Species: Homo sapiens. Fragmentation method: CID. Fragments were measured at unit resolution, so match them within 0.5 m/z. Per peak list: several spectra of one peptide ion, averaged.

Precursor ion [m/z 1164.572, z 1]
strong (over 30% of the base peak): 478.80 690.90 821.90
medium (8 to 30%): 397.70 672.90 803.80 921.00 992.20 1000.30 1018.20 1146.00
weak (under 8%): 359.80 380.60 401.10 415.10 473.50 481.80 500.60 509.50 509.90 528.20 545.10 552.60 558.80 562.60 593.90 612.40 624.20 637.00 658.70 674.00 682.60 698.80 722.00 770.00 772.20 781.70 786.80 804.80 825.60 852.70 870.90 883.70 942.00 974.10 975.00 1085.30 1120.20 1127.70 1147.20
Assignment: ATAVMPDGQFK (secure)
Elemental formula: C51H81N13O16S
Monoisotopic mass: 1163.5645 Da
Bond coverage: 6 of 10
Protein match: Peroxiredoxin-1 (PRDX1, Q06830)
Protein positions: 17-27
Interpreted peaks:
m/z 478.80: y4+
m/z 690.90: y6+
m/z 821.90: y7+
m/z 921.00: y8+
m/z 992.20: y9+
m/z 1018.20: b10+
m/z 672.90: y6-H2O+
m/z 1000.30: b10-H2O+
m/z 674.00: y6-H2O+ M+1